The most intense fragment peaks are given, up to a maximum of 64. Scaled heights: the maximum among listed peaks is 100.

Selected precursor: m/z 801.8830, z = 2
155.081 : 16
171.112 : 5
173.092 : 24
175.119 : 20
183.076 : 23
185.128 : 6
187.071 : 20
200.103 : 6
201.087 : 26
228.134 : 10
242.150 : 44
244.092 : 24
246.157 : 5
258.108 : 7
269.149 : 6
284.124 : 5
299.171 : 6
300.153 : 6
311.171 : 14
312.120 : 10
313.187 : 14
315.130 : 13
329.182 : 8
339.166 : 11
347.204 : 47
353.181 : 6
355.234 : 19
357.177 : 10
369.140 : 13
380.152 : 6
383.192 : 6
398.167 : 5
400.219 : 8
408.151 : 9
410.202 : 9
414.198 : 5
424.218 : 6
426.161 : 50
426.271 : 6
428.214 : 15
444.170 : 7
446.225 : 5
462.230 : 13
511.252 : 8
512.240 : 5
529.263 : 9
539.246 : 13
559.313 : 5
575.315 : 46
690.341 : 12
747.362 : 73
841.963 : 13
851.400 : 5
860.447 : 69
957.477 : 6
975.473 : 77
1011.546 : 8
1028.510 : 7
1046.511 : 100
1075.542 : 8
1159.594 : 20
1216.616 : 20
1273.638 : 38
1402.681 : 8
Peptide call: EAEGGLADLGDLDTAR - 0.99
Cleavages seen: 14 of 15 | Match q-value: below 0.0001 | From protein: Chromosome partition protein Smc (smc, Q5LNH7) | Residues: 732-747 | Taxon: Ruegeria pomeroyi | Order not fixed by the main ion series: E1-A2
Peak identities: 175.119 is y1, 246.157 is y2, 347.204 is y3, 462.230 is y4, 575.315 is y5, 690.341 is y6, 747.362 is y7, 860.447 is y8, 975.473 is y9, 1046.511 is y10, 1159.594 is y11, 1216.616 is y12, 1273.638 is y13, 1402.681 is y14, 201.087 is b2, 444.170 is b5, 1028.510 is y10-H2O, 183.076 is b2-H2O, 312.120 is b3-H2O, 369.140 is b4-H2O, 426.161 is b5-H2O, 539.246 is b6-H2O, 173.092 is a2, 171.112 is internal GL, 185.128 is internal LA, 187.071 is internal EG, 228.134 is internal GGL, 242.150 is internal GLA, 244.092 is internal EGG, 258.108 is internal AEG, 299.171 is internal GGLA, 300.153 is internal LAD, 315.130 is internal AEGG, 357.177 is internal EGGL

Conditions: Species listed for the study: Alteromonas macleodii and Ruegeria pomeroyi DSS-3. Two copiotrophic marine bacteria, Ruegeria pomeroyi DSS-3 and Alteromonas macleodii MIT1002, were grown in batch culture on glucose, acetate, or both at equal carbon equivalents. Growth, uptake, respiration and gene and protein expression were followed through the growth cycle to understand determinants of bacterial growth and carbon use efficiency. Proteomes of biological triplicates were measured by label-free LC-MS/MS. Recorded for this sample: strain: DSS-3; material: cells; medium: glucose + acetate. The enzyme used for digestion was trypsin. Acquisition instrument: Orbitrap Fusion.